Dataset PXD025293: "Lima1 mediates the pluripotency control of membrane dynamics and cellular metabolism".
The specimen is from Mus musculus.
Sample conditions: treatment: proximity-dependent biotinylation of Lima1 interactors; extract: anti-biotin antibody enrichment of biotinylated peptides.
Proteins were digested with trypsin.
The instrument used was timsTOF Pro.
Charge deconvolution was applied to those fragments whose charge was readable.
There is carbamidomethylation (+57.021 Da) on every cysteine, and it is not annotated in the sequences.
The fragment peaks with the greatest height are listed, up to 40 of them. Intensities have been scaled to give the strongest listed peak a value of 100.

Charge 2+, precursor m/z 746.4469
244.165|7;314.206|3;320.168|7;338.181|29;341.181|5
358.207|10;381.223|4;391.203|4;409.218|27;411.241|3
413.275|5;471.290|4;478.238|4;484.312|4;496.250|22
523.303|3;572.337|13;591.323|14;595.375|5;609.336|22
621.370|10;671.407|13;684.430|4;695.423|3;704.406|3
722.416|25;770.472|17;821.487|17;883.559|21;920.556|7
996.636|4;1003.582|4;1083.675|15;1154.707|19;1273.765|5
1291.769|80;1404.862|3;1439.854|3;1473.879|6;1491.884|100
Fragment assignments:
244.165	y2
314.206	internal-SLL
320.168	b3-H2O
338.181	b3
341.181	y3-NH3
358.207	y3
381.223	a4
391.203	b4-H2O
409.218	b4
411.241	b8^2+
413.275	internal-SLLV
471.290	y4
478.238	b5-H2O
496.250	b5
572.337	y5
591.323	b6-H2O
609.336	b6
671.407	y6
704.406	b7-H2O
722.416	b7
770.472	y7
821.487	b8
883.559	y8
920.556	b9
996.636	y9
1003.582	b10-H2O
1083.675	y10
1154.707	y11
1273.765	y12-H2O
1291.769	y12
1404.862	y13
1491.884	p
Suggested sequence: SLHASLLVVTLNPK [0.99]
Calculated monoisotopic mass: 1490.8821 Da | Precursor mass error: -1.9 ppm | From protein: Growth/differentiation factor 3 (Gdf3, Q07104) | Location: 229-242 | Taxon: Mus musculus